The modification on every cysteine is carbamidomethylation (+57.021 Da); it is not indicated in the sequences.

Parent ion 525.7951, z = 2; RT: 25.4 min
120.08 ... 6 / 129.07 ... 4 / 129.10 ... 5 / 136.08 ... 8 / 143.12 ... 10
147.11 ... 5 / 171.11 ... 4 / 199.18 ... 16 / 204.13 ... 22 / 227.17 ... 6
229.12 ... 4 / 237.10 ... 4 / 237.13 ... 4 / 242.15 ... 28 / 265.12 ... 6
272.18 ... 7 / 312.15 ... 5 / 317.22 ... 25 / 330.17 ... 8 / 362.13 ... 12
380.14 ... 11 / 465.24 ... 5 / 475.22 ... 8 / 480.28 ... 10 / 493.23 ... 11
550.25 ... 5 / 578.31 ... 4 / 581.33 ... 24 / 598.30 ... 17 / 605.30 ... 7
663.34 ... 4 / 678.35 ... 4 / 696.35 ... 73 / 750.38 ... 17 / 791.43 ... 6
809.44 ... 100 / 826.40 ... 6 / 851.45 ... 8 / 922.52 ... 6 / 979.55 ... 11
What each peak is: 147.11 (y1); 204.13 (y2); 317.22 (y3); 480.28 (y4); 581.33 (y5); 696.35 (y6); 809.44 (y7); 922.52 (y8); 979.55 (y9); 129.07 (b2); 242.15 (b3); 129.10 (y1-H2O); 678.35 (y6-H2O); 791.43 (y7-H2O); 143.12 (internal GI-CO); 171.11 (internal GI); 199.18 (internal IL-CO); 227.17 (internal IL); 229.12 (internal LD); 237.13 (internal TY-CO); 265.12 (internal TY); 312.15 (internal LDT-H2O); 330.17 (internal LDT); 362.13 (internal DTY-H2O); 380.14 (internal DTY); 493.23 (internal LDTY); 136.08 (Imm-Y)
Candidate: AGILDTYLGK (99%)
Modifications: none
Monoisotopic mass: 1049.5757 Da
Explained intensity: 81%
Source protein: T-complex protein 1 subunit theta (CCT8, P50990)
Position in protein: 495-504
Protein's organism: Homo sapiens
Neutral mass: 1049.576 Da

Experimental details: The sample material stems from Homo sapiens. Sample details: run type: fraction series; strain: HEK293; material: cells; fraction: 10. The data were collected using HCD fragmentation.